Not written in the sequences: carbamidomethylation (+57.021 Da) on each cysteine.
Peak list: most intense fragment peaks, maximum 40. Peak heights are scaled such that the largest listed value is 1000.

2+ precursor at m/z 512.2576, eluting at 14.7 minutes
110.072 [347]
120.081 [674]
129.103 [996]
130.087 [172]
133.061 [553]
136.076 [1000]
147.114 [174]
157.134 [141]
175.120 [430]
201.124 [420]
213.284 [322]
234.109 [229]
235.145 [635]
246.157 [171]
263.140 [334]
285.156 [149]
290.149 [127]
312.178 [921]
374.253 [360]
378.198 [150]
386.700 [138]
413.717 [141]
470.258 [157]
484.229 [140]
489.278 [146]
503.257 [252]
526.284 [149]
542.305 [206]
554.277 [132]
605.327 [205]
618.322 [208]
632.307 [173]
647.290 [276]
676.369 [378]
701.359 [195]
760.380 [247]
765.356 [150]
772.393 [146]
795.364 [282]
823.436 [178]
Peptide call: not identified
Neutral mass: 1022.501 Da

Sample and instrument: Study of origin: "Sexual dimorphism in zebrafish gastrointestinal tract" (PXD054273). The sample under study is from Danio rerio. Sample conditions: material: gastrointestinal tract. Peptides were generated by digestion with trypsin. The instrument in this experiment was Q Exactive HF; ions were fragmented by HCD.